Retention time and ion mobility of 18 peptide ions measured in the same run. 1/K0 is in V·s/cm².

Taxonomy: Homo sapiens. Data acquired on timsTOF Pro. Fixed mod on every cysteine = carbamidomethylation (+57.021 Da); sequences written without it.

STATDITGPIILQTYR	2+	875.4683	70.2	1.081
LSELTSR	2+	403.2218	21.3	0.770
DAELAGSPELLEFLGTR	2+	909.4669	95.7	1.107
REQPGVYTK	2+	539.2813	10.0	0.847
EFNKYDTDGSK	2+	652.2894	17.3	0.924
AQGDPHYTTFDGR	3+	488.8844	28.2	0.785
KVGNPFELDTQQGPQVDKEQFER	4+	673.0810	53.8	0.922
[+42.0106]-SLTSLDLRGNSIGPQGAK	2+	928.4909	62.1	1.128
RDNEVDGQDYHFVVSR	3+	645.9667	39.5	0.925
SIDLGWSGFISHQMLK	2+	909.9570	82.1	1.187
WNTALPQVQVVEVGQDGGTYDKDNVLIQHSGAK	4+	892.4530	70.8	1.062
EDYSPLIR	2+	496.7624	43.5	0.847
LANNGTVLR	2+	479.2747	25.5	0.827
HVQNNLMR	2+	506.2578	13.1	0.841
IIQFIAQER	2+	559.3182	50.5	0.892
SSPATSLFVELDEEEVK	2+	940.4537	79.7	1.132
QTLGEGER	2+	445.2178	5.4	0.786
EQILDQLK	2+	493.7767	46.6	0.850